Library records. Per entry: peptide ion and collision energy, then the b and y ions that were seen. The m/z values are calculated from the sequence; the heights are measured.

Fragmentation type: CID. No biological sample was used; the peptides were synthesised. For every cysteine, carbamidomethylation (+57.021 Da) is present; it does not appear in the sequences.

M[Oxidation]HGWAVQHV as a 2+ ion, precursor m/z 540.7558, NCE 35
> 255.145:177 <y2>
> 285.102:224 <b2>
> 342.123:59 <b3>
> 370.198:12 <y6(2+)>
> 383.204:59 <y3>
> 413.687:24 <b7(2+)>
> 467.238:47 <y8(2+)>
> 482.272:1000 <y4>
> 528.202:71 <b4>
> 553.309:118 <y5>
> 599.240:82 <b5>
> 698.308:129 <b6>
> 739.389:118 <y6>
> 796.410:506 <y7>
> 826.366:341 <b7>
> 933.469:24 <y8>
> 963.425:12 <b8>

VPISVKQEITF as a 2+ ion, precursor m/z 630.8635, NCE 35
> 197.128:80 <b2>
> 267.134:620 <y2>
> 310.213:170 <b3>
> 312.708:10 <b6(2+)>
> 376.737:20 <b7(2+)>
> 380.218:50 <y3>
> 383.211:20 <y6(2+)>
> 397.245:110 <b4>
> 441.258:90 <b8(2+)>
> 476.261:30 <y8(2+)>
> 496.313:220 <b5>
> 497.800:130 <b9(2+)>
> 509.261:20 <y4>
> 532.803:80 <y9(2+)>
> 548.324:810 <b10(2+)>
> 581.329:880 <y10(2+)>
> 624.408:50 <b6>
> 637.319:20 <y5>
> 752.466:70 <b7>
> 765.414:390 <y6>
> 864.483:190 <y7>
> 881.509:210 <b8>
> 951.515:490 <y8>
> 994.593:1000 <b9>
> 1064.599:270 <y9>
> 1095.641:180 <b10>
> 1161.651:20 <y10>

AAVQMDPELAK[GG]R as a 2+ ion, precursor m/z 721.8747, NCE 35
> 242.150:40 <b3>
> 370.208:190 <b4>
> 414.240:60 <y6(2+)>
> 417.257:180 <y2>
> 471.754:20 <y7(2+)>
> 488.294:220 <y3>
> 501.249:140 <b5>
> 537.274:20 <y8(2+)>
> 601.378:320 <y4>
> 616.276:390 <b6>
> 634.819:10 <b11(2+)>
> 650.838:290 <y10(2+)>
> 686.356:80 <y11(2+)>
> 713.329:330 <b7>
> 730.421:30 <y5>
> 827.473:1000 <y6>
> 842.371:40 <b8>
> 942.500:490 <y7>
> 955.455:80 <b9>
> 1026.492:90 <b10>
> 1073.541:350 <y8>
> 1201.599:70 <y9>
> 1268.630:80 <b11>

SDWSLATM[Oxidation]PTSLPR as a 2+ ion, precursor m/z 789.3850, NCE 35
> 272.172:140 <y2>
> 385.256:100 <y3>
> 389.146:30 <b3>
> 472.288:80 <y4>
> 476.178:30 <b4>
> 551.800:80 <y10(2+)>
> 573.336:20 <y5>
> 589.262:80 <b5>
> 660.299:160 <b6>
> 670.388:1000 <y6>
> 688.356:120 <y12(2+)>
> 761.346:120 <b7>
> 817.424:240 <y7>
> 908.382:370 <b8>
> 918.471:400 <y8>
> 989.508:430 <y9>
> 1102.593:90 <y10>
> 1106.482:40 <b10>
> 1189.625:70 <y11>
> 1193.514:80 <b11>
> 1306.598:190 <b12>
> 1403.651:20 <b13>

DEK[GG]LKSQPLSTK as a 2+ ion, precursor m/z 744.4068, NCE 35
> 245.077:10 <b2>
> 248.160:60 <y2>
> 335.193:200 <y3>
> 337.198:10 <y6(2+)>
> 448.277:30 <y4>
> 487.215:290 <b3>
> 520.772:10 <b8(2+)>
> 545.329:740 <y5>
> 577.314:60 <b9(2+)>
> 600.299:350 <b4>
> 620.830:60 <b10(2+)>
> 622.372:850 <y10(2+)>
> 671.354:90 <b11(2+)>
> 673.388:60 <y6>
> 686.893:1000 <y11(2+)>
> 728.394:140 <b5>
> 760.420:600 <y7>
> 815.426:90 <b6>
> 888.515:540 <y8>
> 943.484:420 <b7>
> 1001.599:360 <y9>
> 1153.621:230 <b9>
> 1240.653:120 <b10>
> 1243.737:10 <y10>
> 1341.701:50 <b11>

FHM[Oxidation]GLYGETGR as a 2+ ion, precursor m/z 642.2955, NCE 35
> 232.140:10 <y2>
> 285.135:590 <b2>
> 333.188:80 <y3>
> 432.170:190 <b3>
> 462.231:30 <y4>
> 489.191:20 <b4>
> 500.232:20 <y9(2+)>
> 519.252:250 <y5>
> 568.761:440 <y10(2+)>
> 602.276:230 <b5>
> 682.315:380 <y6>
> 765.339:160 <b6>
> 795.400:60 <y7>
> 822.360:20 <b7>
> 852.421:630 <y8>
> 951.403:90 <b8>
> 999.456:1000 <y9>
> 1052.451:20 <b9>

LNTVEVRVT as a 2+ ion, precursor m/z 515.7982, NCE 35
> 219.134:60 <y2>
> 228.134:360 <b2>
> 329.182:270 <b3>
> 351.711:30 <y6(2+)>
> 375.235:350 <y3>
> 402.235:50 <y7(2+)>
> 406.735:100 <b7(2+)>
> 428.250:150 <b4>
> 456.269:480 <b8(2+)>
> 459.256:40 <y8(2+)>
> 474.303:330 <y4>
> 557.293:90 <b5>
> 603.346:1000 <y5>
> 656.361:70 <b6>
> 702.414:420 <y6>
> 803.462:700 <y7>
> 812.462:170 <b7>
> 911.531:120 <b8>
> 917.505:40 <y8>

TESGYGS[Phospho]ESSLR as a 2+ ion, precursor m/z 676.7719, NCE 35
> 231.098:320 <b2>
> 288.203:50 <y2>
> 318.130:100 <b3>
> 375.151:230 <b4>
> 379.658:30 <y6(2+)>
> 408.168:20 <y7(2+)>
> 462.267:240 <y4>
> 489.700:340 <y8(2+)>
> 518.211:90 <y9(2+)>
> 538.214:180 <b5>
> 561.727:1000 <y10(2+)>
> 591.310:190 <y5>
> 595.236:130 <b6>
> 758.308:150 <y6>
> 815.329:380 <y7>
> 891.277:50 <b8>
> 978.309:150 <b9>
> 1035.414:250 <y9>
> 1065.341:10 <b10>
> 1122.446:630 <y10>
> 1178.425:50 <b11>